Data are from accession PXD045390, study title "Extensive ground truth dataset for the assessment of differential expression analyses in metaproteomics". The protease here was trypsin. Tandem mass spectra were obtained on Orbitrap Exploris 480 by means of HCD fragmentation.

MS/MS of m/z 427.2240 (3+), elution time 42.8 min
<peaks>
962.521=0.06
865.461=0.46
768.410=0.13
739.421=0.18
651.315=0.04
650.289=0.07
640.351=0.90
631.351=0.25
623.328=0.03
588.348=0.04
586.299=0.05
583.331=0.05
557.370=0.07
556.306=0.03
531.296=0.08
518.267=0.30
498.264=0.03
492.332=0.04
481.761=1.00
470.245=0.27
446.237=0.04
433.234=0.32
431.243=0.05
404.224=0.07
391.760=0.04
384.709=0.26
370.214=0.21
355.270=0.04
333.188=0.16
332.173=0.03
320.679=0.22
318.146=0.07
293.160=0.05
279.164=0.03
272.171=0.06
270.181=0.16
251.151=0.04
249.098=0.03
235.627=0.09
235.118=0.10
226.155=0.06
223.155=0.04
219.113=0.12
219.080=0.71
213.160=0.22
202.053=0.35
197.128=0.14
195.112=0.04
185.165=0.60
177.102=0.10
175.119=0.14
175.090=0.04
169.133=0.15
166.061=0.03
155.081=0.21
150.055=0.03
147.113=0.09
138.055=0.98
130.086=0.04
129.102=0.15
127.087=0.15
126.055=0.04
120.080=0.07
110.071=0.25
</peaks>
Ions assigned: y1 +R at 175.119, y3 +GT at 333.188, y4 +A at 404.224, y5 +N at 518.267, y6 +I at 631.351, y7 +H at 768.410, y7^2 at 384.709, y8 +P at 865.461, y8^2 at 433.234, y9 +P at 962.521, y9^2 at 481.761, y10^2 +V at 531.296, b2 +AM[+15.9949] at 219.080, b3 +V at 318.146, b2-64 at 155.081, internal PPH at 332.173, internal VPPH at 431.243, immonium H at 110.071
What it could be:
1. AM[+15.9949]VPPHINAGTR, 0.99
Share of listed intensity explained: 42%
Bonds covered: 9 of 11
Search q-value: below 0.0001
Residues the ladder does not order: A1-M2, G10-T11